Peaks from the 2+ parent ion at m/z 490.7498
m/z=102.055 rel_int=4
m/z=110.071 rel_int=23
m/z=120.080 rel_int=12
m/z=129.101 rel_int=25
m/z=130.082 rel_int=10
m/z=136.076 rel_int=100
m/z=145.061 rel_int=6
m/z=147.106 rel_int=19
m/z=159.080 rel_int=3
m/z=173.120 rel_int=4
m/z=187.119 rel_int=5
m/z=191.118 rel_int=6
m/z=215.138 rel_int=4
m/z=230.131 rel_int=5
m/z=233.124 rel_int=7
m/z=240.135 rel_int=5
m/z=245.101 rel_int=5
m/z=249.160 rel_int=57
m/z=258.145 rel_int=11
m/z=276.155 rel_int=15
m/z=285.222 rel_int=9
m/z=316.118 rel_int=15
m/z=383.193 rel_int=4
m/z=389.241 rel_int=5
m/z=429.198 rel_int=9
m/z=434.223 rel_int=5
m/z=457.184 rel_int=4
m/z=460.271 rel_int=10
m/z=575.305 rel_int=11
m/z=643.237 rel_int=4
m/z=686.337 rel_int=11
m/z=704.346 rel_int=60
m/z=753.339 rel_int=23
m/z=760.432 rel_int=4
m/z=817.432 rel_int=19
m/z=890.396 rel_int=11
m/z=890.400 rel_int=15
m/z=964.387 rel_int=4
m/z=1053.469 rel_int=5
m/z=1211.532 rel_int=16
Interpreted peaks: 276.155 y2; 389.241 y3; 575.305 y5; 704.346 y6; 817.432 y7; 258.145 y2-H2O; 686.337 y6-H2O; 249.160 a2; 429.198 IEDA internal; 102.055 immonium E; 136.076 immonium Y
Possible identities:
- YIEDAIEK | high, 99%
Modified residues: none
Chemical formula: C44H69N9O16
Intensity explained: 53%
Precursor neutral mass: 979.485 Da

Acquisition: Digestion protease: trypsin.